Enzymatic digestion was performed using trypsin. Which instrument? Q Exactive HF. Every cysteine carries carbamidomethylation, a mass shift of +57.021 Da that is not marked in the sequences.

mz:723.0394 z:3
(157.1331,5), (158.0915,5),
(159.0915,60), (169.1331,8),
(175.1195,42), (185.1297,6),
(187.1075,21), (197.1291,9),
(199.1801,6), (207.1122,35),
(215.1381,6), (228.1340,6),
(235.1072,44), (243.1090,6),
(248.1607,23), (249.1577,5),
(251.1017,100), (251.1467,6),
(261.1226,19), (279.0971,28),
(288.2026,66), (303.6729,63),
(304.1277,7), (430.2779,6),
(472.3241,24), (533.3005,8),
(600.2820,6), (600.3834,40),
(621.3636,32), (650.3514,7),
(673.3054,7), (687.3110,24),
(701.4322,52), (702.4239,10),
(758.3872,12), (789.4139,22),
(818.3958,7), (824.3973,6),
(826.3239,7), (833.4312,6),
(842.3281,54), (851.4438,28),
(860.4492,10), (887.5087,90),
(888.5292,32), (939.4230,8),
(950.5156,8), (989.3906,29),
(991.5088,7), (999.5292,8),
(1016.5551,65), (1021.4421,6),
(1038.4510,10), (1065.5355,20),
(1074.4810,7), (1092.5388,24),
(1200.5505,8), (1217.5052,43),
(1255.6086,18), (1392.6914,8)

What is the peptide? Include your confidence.
YAVGGFNTNNLEWTQAILR
How sure: 99%
Other possibilities: none

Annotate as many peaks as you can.
175.1195  y1 +R
288.2026  y2 +L
472.3241  y4 +AI
600.3834  y5 +Q
701.4322  y6 +T
887.5087  y7 +W
1016.5551  y8 +E
860.4492  y14²⁺
235.1072  b2 +YA
1038.4510  b10
158.0915  y1-NH3
999.5292  y8-NH3
851.4438  y14-H2O²⁺
1021.4421  b10-NH3
207.1122  a2
157.1331  int AI-CO
185.1297  int AI
228.1340  int NL
159.0915  immonium W

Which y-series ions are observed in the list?
y1, y2, y4, y5, y6, y7, y8 and y14.